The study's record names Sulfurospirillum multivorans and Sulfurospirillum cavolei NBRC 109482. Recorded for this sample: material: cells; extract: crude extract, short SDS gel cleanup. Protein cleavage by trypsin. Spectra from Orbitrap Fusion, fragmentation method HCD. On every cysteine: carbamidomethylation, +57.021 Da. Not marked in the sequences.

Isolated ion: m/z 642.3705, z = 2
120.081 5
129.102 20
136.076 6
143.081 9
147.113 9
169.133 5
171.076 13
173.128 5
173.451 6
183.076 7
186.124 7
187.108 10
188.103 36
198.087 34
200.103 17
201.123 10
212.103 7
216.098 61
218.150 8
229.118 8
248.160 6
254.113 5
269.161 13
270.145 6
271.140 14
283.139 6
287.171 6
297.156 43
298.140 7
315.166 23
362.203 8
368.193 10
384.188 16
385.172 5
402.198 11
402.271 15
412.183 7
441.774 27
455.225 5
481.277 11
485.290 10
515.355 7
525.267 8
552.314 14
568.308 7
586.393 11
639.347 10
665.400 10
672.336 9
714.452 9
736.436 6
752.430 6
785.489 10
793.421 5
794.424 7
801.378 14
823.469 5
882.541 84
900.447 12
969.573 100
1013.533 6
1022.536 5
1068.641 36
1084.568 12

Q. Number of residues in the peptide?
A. Its length is 13 residues.

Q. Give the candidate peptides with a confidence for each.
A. NTVSPAQAIALAK (prob. 0.99)

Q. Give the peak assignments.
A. 129.102 = y(1)-H2O, 147.113 = y(1), 187.108 = int(VS), 188.103 = a(2), 198.087 = b(2)-H2O, 200.103 = int(AQ), 201.123 = y(2)-NH3, 216.098 = b(2), 218.150 = y(2), 271.140 = int(AQA), 287.171 = a(3), 297.156 = b(3)-H2O, 298.140 = b(3)-NH3, 315.166 = b(3), 368.193 = int(PAQA), 384.188 = b(4)-H2O, 385.172 = b(4)-NH3, 402.198 = b(4), 402.271 = y(4), 441.774 = y(9)++, 481.277 = int(PAQAI), 485.290 = y(10)++, 515.355 = y(5), 552.314 = int(PAQAIA), 586.393 = y(6), 714.452 = y(7), 785.489 = y(8), 882.541 = y(9), 969.573 = y(10), 1068.641 = y(11)
Probably co-isolated: GKPVPNAEVEVEFYNTK, 3+, precursor 641.00. Ions: 186.124 = b(2), 248.160 = y(2), 362.203 = y(3), 525.267 = y(4), 672.336 = y(5), 793.421 = b(8), 801.378 = y(6), 900.447 = y(7)